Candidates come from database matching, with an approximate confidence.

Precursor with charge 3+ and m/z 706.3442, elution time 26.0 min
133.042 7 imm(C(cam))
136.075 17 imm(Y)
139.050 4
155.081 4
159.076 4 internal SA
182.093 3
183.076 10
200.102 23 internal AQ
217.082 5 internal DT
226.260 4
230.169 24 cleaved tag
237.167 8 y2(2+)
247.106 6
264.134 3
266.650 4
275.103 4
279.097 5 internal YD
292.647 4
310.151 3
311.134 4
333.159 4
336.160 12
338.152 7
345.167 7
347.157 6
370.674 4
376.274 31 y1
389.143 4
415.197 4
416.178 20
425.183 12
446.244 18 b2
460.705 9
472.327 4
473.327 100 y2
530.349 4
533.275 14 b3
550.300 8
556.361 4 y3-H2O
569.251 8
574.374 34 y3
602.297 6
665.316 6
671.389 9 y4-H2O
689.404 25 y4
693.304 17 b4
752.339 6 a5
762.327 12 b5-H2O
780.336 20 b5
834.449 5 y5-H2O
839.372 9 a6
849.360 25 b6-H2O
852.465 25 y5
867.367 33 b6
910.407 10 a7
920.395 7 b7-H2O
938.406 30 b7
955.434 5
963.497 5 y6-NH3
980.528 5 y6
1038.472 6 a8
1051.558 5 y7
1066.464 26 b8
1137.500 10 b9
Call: [TMT6plex]-TDSC[Carbamidomethyl]SSAQAQYDTPK[TMT6plex]
Confidence: almost certain, 99%
Alternatives: none found
Mods: a TMT 6/10/11-plex tag on the N-terminus, carbamidomethylation on C4 and a TMT 6/10/11-plex tag on K15
Elemental formula: C82[13C]8H143N21[15N]2O33S
Theoretical neutral mass: 2116.0148 Da
Precursor error: -1.9 ppm
Matched intensity: 76%
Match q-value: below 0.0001
Species: Homo sapiens
Observed mass: 2116.011 Da
Stretches of unproven order: T1-D2

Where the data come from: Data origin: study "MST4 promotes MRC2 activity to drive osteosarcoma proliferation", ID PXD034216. The sample derives from Homo sapiens. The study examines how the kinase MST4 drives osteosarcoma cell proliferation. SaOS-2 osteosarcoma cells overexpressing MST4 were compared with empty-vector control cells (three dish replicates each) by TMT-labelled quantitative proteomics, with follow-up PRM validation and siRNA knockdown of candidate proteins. Peptides were produced with trypsin as the protease. Instrument: Orbitrap Fusion, HCD.